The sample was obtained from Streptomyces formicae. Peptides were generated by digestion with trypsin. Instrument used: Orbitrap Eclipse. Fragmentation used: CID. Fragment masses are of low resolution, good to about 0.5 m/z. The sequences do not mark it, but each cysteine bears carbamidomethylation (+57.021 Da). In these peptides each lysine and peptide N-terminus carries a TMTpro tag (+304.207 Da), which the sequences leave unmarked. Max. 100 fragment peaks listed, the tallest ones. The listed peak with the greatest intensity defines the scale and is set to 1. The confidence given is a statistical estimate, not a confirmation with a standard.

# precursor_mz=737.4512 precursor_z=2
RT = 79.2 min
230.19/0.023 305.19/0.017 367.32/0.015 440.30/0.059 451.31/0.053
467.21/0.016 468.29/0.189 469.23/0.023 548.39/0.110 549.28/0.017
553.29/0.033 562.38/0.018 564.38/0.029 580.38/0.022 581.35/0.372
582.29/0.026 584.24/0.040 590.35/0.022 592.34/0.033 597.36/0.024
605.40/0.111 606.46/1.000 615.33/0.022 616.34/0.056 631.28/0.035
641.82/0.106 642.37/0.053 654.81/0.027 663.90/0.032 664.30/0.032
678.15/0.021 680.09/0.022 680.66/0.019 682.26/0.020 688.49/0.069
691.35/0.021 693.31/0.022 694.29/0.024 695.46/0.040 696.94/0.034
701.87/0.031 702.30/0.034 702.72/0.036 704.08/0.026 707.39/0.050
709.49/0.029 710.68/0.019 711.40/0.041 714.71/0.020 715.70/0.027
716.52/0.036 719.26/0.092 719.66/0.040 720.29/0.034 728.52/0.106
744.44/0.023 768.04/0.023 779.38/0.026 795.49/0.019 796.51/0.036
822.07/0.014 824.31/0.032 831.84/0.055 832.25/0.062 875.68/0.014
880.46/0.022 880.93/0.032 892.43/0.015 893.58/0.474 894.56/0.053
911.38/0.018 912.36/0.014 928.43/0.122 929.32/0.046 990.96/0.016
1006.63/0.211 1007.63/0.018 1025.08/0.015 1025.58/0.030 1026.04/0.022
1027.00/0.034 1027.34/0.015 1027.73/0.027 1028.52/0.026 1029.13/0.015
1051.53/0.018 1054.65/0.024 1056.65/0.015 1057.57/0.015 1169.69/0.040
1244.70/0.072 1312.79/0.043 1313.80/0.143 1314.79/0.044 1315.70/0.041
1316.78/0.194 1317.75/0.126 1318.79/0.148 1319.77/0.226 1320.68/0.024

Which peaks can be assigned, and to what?
606.46 [b5++]; 893.58 [y5]; 581.35 [b2]; 1006.63 [y6]; 468.29 [b1]; 728.52 [p-H2O++]; 440.30 [a1]; 894.56 [y5 13C]; 695.46 [y3]; 796.51 [y4]; 553.29 [a2]; 582.29 [b2 13C]; 469.23 [b1 13C]; 1007.63 [y6 13C]

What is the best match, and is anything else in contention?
{"YLPTKPF": "very strong, 98%"}

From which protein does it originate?
Cyanate hydratase (cynS, A0A291QDR9), residues 159 to 165.

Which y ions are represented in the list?
y3, y4, y5 and y6.

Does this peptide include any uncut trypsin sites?
No.